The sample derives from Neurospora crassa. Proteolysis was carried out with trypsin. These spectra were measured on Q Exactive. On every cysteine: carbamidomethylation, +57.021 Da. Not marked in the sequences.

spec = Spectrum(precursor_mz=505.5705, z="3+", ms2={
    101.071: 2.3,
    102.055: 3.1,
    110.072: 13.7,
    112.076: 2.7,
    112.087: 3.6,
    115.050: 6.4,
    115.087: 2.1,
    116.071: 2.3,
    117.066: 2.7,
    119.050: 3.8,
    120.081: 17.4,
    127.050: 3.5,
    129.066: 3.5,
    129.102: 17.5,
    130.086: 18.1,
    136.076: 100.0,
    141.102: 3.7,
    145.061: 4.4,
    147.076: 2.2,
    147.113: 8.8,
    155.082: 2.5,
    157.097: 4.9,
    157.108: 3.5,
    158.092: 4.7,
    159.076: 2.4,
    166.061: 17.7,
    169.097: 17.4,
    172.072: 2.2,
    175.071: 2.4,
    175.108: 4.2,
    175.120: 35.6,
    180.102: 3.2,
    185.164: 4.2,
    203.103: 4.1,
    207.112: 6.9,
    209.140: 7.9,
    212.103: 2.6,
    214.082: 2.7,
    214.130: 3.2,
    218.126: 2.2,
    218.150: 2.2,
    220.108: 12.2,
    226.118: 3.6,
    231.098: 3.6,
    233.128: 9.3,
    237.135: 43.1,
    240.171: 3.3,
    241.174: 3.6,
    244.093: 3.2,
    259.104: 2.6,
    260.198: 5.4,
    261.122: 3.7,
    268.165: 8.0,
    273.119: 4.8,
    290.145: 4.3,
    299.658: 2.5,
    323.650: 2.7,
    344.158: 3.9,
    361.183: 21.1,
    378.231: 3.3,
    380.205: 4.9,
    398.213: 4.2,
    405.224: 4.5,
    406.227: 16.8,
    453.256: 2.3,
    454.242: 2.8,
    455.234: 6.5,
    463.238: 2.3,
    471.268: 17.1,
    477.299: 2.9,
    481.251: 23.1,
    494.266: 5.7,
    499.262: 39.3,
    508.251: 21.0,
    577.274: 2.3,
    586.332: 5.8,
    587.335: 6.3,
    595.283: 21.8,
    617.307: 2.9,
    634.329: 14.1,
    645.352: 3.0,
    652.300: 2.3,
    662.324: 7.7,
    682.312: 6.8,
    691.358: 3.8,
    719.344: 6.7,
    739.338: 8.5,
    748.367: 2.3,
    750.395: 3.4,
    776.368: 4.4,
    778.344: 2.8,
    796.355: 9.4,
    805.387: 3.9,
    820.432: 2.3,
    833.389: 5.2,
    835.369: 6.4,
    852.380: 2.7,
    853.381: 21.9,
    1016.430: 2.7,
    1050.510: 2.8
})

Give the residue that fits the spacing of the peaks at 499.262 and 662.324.
Observed 163.062, residue mass 163.063, matched to tyrosine (Y).

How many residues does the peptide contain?
It has 15 residues.

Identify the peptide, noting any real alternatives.
1. RGPSTYGGGSSFADR, 0.99

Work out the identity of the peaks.
y1 +R = 175.120, y2 +D = 290.145, y3 +A = 361.183, y4 +F = 508.251, y5 +S = 595.283, y6 +S = 682.312, y7 +G = 739.338, y8 +G = 796.355, y9 +G = 853.381, y10 +Y = 1016.430, b2 +RG = 214.130, b4 +PS = 398.213, b5 +T = 499.262, b6 +Y = 662.324, b7 +G = 719.344, b8 +G = 776.368, b9 +G = 833.389, y1-H2O = 157.108, y1-NH3 = 158.092, y2-NH3 = 273.119, y3-NH3 = 344.158, y5-H2O = 577.274, y8-H2O = 778.344, y9-H2O = 835.369, b4-H2O = 380.205, b5-H2O = 481.251, a5 = 471.268, a6 = 634.329, internal GG = 115.050, internal GS-CO = 117.066, internal GS-H2O = 127.050, internal GS = 145.061, internal SS-CO = 147.076, internal GP = 155.082, internal GGG = 172.072, internal SS = 175.071, internal GGGS = 259.104, imm R-NH3 = 112.087, imm F = 120.081, imm Y = 136.076

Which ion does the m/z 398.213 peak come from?
m/z: 398.213 | Ion: b4 | Description: the first 4 residues (RGPS), charge 1+